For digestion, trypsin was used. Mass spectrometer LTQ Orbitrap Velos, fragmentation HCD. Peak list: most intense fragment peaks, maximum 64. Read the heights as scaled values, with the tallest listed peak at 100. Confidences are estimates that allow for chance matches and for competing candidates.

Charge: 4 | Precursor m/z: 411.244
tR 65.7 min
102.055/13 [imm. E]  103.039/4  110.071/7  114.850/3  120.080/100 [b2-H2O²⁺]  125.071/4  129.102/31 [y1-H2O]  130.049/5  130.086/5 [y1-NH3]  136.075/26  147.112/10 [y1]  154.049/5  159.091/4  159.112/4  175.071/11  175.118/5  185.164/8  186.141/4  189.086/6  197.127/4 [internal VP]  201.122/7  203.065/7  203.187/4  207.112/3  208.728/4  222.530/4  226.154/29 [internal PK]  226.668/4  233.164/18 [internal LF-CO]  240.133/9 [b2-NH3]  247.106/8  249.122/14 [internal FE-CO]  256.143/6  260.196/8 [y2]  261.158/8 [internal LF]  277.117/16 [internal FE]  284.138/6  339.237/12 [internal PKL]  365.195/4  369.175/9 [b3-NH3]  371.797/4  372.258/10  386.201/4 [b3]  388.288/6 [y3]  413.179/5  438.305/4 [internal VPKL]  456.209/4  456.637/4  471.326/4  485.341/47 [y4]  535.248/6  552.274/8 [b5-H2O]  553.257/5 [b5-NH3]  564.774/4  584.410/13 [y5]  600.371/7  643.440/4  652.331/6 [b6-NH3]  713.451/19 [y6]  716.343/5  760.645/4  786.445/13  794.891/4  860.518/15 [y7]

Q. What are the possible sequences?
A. QKEPSVLFEVPKLK
ID confidence: 99%
Next best: nothing close

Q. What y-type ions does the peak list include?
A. y1, y2, y3, y4, y5, y6 and y7.

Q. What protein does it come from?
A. Synaptotagmin-like protein 4 (SYTL4, Q96C24), residues 176 to 189.

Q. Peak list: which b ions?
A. b3.

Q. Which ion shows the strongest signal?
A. For m/z 120.080, the assignment is b2-H2O²⁺: the first 2 residues (QK), charge 2+ after loss of water.